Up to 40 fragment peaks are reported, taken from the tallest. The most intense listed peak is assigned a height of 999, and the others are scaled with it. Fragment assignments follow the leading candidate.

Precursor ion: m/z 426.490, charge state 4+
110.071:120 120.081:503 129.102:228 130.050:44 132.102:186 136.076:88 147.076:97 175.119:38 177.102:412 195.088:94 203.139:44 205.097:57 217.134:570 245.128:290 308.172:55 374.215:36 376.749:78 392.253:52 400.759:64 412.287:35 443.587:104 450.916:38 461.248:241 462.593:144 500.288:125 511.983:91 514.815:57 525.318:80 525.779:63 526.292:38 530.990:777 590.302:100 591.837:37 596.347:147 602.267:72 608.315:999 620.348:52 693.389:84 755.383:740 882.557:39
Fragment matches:
immonium F: 120.081
a2: 177.102
y9(2+): 596.347
y11(3+): 462.593
y12(3+): 500.288
immonium H: 110.071
y10(3+): 443.587
y1: 147.076
immonium Y: 136.076
y11(2+): 693.389
y6(2+): 400.759
y8(2+): 514.815
b2: 205.097
IGH internal: 308.172
y1-NH3: 130.050
Proposed peptides:
1. GFIGHYLDQKRLKQ (confident)
Monoisotopic mass: 1701.9315 Da; Backbone bonds with an ion: 7 of 13; Source protein: ATP-citrate synthase (ACLY, P53396); Residues: 1068-1081; Order not fixed by the main ion series: G1-F2, L7-D8, Q9-K13

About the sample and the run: Species in the dataset: Escherichia coli and Homo sapiens. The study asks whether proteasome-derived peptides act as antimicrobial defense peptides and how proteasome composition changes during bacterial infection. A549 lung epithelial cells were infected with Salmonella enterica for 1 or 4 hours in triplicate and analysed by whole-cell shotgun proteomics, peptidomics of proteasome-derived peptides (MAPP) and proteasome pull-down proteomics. Experimental condition: strain: A549; material: cells. Take into account that no protease digestion was applied to these peptides. Note that the data were acquired on Orbitrap Exploris 480 with HCD fragmentation.